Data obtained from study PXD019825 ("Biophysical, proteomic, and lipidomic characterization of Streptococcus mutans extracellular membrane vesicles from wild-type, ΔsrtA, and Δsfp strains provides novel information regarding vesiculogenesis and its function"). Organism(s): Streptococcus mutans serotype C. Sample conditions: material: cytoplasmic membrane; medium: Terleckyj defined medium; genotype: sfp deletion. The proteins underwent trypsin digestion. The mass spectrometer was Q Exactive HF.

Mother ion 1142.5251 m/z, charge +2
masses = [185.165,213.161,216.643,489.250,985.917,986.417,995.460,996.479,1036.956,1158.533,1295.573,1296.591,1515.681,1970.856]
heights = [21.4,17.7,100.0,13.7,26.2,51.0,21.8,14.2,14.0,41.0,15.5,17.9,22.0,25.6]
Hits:
- VLTPEGGDGYHYQSYQQWR, 90%
Mods: none | Error: +0.5 ppm | Explained intensity: 64% | Bonds covered: 7 of 18 | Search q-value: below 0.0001 | Source protein: Levansucrase (ftf, P11701) | Protein positions: 369-387 | Observed mass: 2283.036 Da | Order taken from the database: V1-L2, P4-D8, G9-Y10, Q13-Q16, Q17-R19
Annotation: 185.165 a2 | 213.161 b2 | 489.250 y3 | 985.917 y16^2 | 986.417 y16^2 iso1 | 995.460 y7 | 1158.533 y8 | 1295.573 y9 | 1515.681 y11 | 1970.856 y16